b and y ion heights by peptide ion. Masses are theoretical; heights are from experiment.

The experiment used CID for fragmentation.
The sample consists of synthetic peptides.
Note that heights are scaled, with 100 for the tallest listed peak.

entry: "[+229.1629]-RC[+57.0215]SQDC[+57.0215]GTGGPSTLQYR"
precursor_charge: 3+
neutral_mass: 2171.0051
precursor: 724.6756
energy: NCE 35
ions:
  706.317: 100  # y13++
  703.311: 94  # b11++
  438.713: 85  # b5++
  654.785: 34  # b10++
  1296.600: 29  # y12+
  680.373: 23  # y5+
  978.500: 23  # y9+
  864.457: 22  # y7+
  626.274: 17  # b9++
  547.239: 15  # b7++
  579.325: 15  # y4+
  921.479: 15  # y8+
  999.454: 15  # b16++
  853.893: 14  # b14++
  597.763: 12  # b8++
  432.732: 11  # y7++
  797.351: 11  # b13++
  466.241: 9  # y3+
  917.922: 9  # b15++
  633.334: 8  # b3+
  648.804: 8  # y12++
  876.419: 8  # b5+
  1079.548: 8  # y10+
  1136.569: 8  # y11+
  518.729: 6  # b6++
  761.393: 6  # b4+
  338.182: 5  # y2+
  746.827: 5  # b12++
  767.405: 5  # y6+
  381.200: 3  # b4++
  386.271: 3  # b1+
  568.788: 3  # y11++
  770.346: 3  # y14++
  813.862: 3  # y15++
  1308.562: 3  # b10+
  317.171: 2  # b3++
  1251.541: 2  # b9+

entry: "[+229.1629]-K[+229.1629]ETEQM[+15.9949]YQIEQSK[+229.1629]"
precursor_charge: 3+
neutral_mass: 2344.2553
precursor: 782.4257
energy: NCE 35
ions:
  720.409: 100  # y4+
  756.892: 100  # b8++
  813.434: 80  # b9++
  877.955: 80  # b10++
  591.366: 60  # y3+
  692.863: 60  # b7++
  833.493: 60  # y5+
  463.308: 40  # y2+
  611.331: 40  # b6++
  941.985: 40  # b11++
  537.813: 20  # b5++

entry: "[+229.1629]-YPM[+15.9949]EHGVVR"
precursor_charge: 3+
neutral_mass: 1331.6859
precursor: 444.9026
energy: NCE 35
ions:
  430.277: 100  # y4+
  284.172: 45  # y5++
  567.336: 26  # y5+
  393.234: 20  # b1+
  766.364: 19  # b4+
  530.260: 16  # b7++
  470.737: 15  # y8++
  480.726: 15  # b6++
  452.215: 12  # b5++
  373.256: 10  # y3+
  579.794: 10  # b8++
  637.322: 10  # b3+
  175.119: 9  # y1+
  696.379: 9  # y6+
  274.187: 4  # y2+
  348.693: 3  # y6++
  490.286: 3  # b2+
  422.211: 1  # y7++

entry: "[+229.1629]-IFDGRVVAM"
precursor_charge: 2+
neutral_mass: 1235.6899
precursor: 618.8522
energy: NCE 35
ions:
  632.355: 100  # y6+
  605.350: 99  # b3+
  544.327: 29  # b8++
  894.450: 22  # y8+
  508.808: 21  # b7++
  343.254: 18  # b1+
  409.740: 16  # b5++
  459.274: 8  # b6++
  490.323: 5  # b2+
  747.382: 5  # y7+
  221.095: 2  # y2+
  575.333: 1  # y5+
  662.371: 1  # b4+
  818.472: 1  # b5+
  1016.609: 1  # b7+
  1087.646: 1  # b8+

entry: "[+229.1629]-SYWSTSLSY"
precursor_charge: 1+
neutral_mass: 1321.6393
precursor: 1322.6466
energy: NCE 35
ions:
  1141.573: 100  # b8+
  941.457: 83  # b6+
  1054.541: 77  # b7+
  854.425: 41  # b5+
  666.345: 38  # b3+
  753.377: 35  # b4+
  480.266: 17  # b2+
  1006.452: 2  # y8+
  843.388: 1  # y7+

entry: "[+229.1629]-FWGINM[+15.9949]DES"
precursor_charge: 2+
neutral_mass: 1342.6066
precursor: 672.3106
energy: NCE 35
ions:
  620.339: 100  # b3+
  733.423: 85  # b4+
  611.198: 64  # y5+
  563.318: 21  # b2+
  377.239: 17  # b1+
  994.502: 13  # b6+
  847.466: 12  # b5+
  781.303: 9  # y7+
  967.383: 7  # y8+
  1109.529: 5  # b7+
  350.119: 3  # y3+
  497.155: 3  # y4+
  724.282: 3  # y6+

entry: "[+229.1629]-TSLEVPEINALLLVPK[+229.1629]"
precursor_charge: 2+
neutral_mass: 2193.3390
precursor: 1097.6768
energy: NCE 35
ions:
  473.328: 100  # y2+
  759.445: 76  # b5+
  1435.909: 76  # y11+
  660.377: 68  # b4+
  1722.025: 68  # b14+
  376.276: 29  # y1+
  985.540: 27  # b7+
  1622.957: 27  # b13+
  1509.873: 24  # b12+
  1396.788: 22  # b11+
  1534.977: 20  # y12+
  572.397: 17  # y3+
  798.565: 12  # y5+
  982.686: 12  # y7+
  832.513: 10  # y13++
  911.649: 10  # y6+
  1283.704: 10  # b10+
  1338.856: 10  # y10+
  1212.667: 7  # b9+
  418.250: 5  # b2+
  685.481: 5  # y4+
  767.992: 5  # y12++
  856.498: 5  # b6+
  932.571: 5  # y15++
  1777.104: 5  # y14+
  1819.078: 5  # b15+
  331.218: 2  # b1+
  669.932: 2  # y10++
  1209.813: 2  # y9+

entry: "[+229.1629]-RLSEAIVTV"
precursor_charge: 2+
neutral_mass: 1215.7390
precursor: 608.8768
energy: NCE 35
ions:
  499.355: 100  # b2+
  550.337: 96  # b8++
  450.279: 59  # b6++
  899.551: 41  # b6+
  998.620: 41  # b7+
  393.737: 20  # b5++
  786.467: 12  # b5+
  219.134: 11  # y2+
  358.219: 9  # b4++
  586.387: 5  # b3+
  715.430: 4  # b4+
  386.271: 3  # b1+
  502.324: 3  # y5+
  1099.667: 3  # b8+
  318.202: 1  # y3+